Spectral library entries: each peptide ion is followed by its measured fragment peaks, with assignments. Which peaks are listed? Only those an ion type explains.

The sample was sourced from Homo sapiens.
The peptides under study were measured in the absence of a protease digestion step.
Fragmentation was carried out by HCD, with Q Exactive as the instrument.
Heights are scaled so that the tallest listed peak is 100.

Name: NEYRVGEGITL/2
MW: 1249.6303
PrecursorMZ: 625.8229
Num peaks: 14
102.055 16 Imm-E
132.102 45 y1
136.076 21 Imm-Y
215.139 22 y2-H2O
216.098 15 a2
233.150 100 y2
244.093 19 b2
560.278 12 b10++
616.818 11 p-H2O++
848.385 10 b7
905.411 37 b8
990.502 40 a9
1007.558 16 y9
1018.496 56 b9
Certainty: near certain, 99%

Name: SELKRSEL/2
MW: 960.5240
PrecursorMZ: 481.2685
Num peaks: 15
84.045 11 Imm-E-H2O
84.081 21 Imm-K-NH3
86.097 100 Imm-L/I
102.055 13 Imm-E
132.102 20 y1
189.087 9 a2
217.082 16 b2
243.134 19 y2-H2O
406.717 7 b7-H2O++
415.724 12 b7++
472.266 11 p-H2O++
586.370 7 a5
614.363 12 b5
701.395 7 b6
830.434 6 b7
Certainty: very likely, 95%

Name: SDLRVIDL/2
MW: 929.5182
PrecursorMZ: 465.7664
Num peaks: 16
72.082 48 Imm-V
86.097 100 Imm-L/I
132.102 65 y1
175.072 8 a2
203.066 9 b2
229.118 11 y2-H2O
247.129 26 y2
472.251 7 b4
482.345 7 LRVI internal
571.320 16 b5
597.372 21 y5-H2O
615.383 5 y5
656.408 7 a6
684.404 19 b6
728.464 12 y6
799.431 27 b7
Certainty: very likely, 95%